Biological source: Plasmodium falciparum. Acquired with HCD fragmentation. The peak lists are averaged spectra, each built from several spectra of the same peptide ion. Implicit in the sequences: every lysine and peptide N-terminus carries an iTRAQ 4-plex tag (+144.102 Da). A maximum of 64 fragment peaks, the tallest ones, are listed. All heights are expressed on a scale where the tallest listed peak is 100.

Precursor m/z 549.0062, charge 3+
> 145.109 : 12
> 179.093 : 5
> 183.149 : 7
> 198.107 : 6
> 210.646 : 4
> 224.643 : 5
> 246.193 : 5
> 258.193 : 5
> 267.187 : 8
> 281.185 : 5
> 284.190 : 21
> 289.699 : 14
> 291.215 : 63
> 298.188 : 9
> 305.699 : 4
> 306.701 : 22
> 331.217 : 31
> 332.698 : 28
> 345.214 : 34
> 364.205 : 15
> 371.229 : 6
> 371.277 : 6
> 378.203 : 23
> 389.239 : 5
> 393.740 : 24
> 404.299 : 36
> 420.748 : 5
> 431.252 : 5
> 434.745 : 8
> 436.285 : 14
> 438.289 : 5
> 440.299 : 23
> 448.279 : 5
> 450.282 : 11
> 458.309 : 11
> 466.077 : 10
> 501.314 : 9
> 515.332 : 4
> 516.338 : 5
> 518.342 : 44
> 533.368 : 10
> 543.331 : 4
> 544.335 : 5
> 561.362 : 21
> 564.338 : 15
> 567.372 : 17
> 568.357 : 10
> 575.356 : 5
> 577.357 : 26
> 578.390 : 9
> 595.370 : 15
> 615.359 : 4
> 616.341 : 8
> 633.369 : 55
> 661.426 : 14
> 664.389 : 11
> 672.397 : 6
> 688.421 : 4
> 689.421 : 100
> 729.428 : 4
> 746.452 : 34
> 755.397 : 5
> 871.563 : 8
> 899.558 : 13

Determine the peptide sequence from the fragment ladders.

The precursor, m/z 549.0062 with charge state 3+, has neutral mass 1643.997 Da.

Starting from water plus a proton (19.018), the y series reads from the C-terminus:
y1 291.215: +272.197 = K(+144.10)
y2 404.299: +113.084 = L/I
y3 518.342: +114.043 = N
y4 633.369: +115.027 = D
y5 746.452: +113.083 = L/I
The whole peptide (MH+) lies 898.55 above the last y ion, matching unidentified residues

b-ion series, N-terminus onward, starting at 1.007 (a proton):
b2 448.279: +447.272 = maybe F + R, after taking off the terminal +144.10; order not shown
b3 561.362: +113.083 = L/I
b4 689.421: +128.059 = Q
b6 899.558: +210.137 = maybe L/I + P; order not shown

These singly charged ions give only part of the sequence: [gap 447.272]LQ[gap 210.137]LDNLK. Any L could be I.

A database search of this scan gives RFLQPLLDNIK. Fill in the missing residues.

The gap of 447.272 is (itraq4)-RF, calculated 447.272.
The gap of 210.137 is PL, calculated 210.137.
Calculated mass 1643.997 Da; observed 1643.997 Da.

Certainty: 99%
Labelled peaks: cleaved tag at 145.109, b2^2 at 224.643, b3^2 at 281.185, y1 at 291.215, b4^2 at 345.214, b5^2 at 393.740, y2 at 404.299, b2-17 at 431.252, b2 at 448.279, b6^2 at 450.282, y3-17 at 501.314, y3 at 518.342, a3 at 533.368, prec-17^3 at 543.331, b3-17 at 544.335, b3 at 561.362, b8^2 at 564.338, y4-18 at 615.359, y4-17 at 616.341, y4 at 633.369, a4 at 661.426, y10-17^2 at 664.389, b4-17 at 672.397, b4 at 689.421, y5-17 at 729.428, y5 at 746.452, a6 at 871.563, b6 at 899.558